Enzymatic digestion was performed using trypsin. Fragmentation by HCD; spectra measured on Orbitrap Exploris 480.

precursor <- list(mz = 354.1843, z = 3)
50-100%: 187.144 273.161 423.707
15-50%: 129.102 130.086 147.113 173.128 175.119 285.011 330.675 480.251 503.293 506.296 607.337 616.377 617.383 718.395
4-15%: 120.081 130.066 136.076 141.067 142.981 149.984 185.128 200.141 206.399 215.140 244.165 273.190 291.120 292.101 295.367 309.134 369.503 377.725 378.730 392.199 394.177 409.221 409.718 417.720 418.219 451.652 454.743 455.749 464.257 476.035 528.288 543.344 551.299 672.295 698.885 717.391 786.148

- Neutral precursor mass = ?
  Mass (neutral) 1059.531 Da, computed as (m/z − 1.00728) × 3.

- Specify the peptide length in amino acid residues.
  9 amino acid residues.

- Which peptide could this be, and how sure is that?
  TLADDVRDR
Confidence in the match: 98%
Competing matches: none

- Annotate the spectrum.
  - 175.119: y1
- 187.144: a2
- 215.140: b2
- 273.161: y4 2+
- 330.675: y5 2+
- 423.707: y7 2+
- 480.251: y8 2+
- 528.288: y4-NH3

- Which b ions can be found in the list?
  b2.

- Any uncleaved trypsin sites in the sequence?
  After R7; 1 in total.

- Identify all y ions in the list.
  y1, y4, y5, y7 and y8.